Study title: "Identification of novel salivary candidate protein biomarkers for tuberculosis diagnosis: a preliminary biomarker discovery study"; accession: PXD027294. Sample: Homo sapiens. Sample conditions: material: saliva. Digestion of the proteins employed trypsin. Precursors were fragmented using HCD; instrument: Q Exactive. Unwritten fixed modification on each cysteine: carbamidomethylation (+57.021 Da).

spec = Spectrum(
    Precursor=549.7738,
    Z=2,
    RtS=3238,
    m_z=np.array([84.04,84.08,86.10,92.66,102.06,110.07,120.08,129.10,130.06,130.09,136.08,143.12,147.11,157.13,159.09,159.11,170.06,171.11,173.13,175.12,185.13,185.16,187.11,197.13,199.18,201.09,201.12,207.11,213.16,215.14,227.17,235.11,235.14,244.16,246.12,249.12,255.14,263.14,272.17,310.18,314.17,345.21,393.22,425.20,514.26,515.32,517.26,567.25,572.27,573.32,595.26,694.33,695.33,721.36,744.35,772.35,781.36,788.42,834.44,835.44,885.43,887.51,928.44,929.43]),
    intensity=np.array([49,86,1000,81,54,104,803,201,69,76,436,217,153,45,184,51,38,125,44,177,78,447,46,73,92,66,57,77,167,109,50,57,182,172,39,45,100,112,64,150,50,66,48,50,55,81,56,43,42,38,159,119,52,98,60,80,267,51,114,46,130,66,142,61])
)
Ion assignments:
86.10,immonium L/I
120.08,immonium F
136.08,immonium Y
143.12,a2
159.11,int(SV-CO)
171.11,b2
175.12,y1
187.11,int(SV)
207.11,int(FS-CO)
235.11,int(FS)
255.14,y2-NH3
272.17,y2
595.26,y4
694.33,y5
781.36,y6
928.44,y7
Sequence: GLFSVCYPR [0.99]
PTMs: only the fixed ones; Precursor error: +0.2 ppm; Explained intensity: 47%; Bonds covered: 6 of 8; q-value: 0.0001; Neutral mass: 1097.533 Da; Cleavage: one end was not made by the enzyme; Order taken from the database: G1-L2, C6-Y7